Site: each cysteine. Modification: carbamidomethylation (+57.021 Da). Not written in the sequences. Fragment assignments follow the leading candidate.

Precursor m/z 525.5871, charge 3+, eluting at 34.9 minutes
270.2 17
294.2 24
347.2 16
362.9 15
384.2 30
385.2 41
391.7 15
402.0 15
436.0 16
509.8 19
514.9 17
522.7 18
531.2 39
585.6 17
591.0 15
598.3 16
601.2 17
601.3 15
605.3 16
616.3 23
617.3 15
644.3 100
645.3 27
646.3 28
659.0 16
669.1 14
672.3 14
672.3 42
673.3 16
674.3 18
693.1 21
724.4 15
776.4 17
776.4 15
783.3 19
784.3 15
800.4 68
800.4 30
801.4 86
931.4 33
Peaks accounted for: b2 at 270.2, y2 at 294.2, b3 at 384.2, y8²⁺ at 522.7, b4 at 531.2, y4 at 601.2, a5 at 616.3, b5 at 644.3, b5 iso1 at 645.3, y5 at 672.3, y5 iso1 at 673.3, y6-NH3 at 783.3, y6 at 800.4, y7 at 931.4
What it could be:
1) RINM(ox)LMQACFFK 0.98
PTMs: oxidation on M4
Chemical formula: C69H111N19O17S3
Explained intensity: 47%
Bond coverage: 8 of 11
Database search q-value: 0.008
Protein: Pyruvate dehydrogenase [NADP(+)], mitochondrial (PNO, Q94IN5)
Residues: 623-634
Order not fixed by the main ion series: R1-I2, C9-F10, F11-K12

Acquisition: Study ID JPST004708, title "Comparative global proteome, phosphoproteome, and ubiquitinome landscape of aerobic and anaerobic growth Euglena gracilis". The sample material stems from Euglena gracilis. Recorded for this sample: strain: NIES-48; material: cells; treatment: anaerobic (sealed, dark, no shaking, 2 days); medium: nitrogen-free modified Cramer-Myers medium pH 3.5; extract: K-epsilon-GG ubiquitin remnant peptide enrichment; method: timsTOF HT, 60 min gradient, DDA. The proteins underwent trypsin digestion. MS2 resolution: low (0.5 m/z tolerance).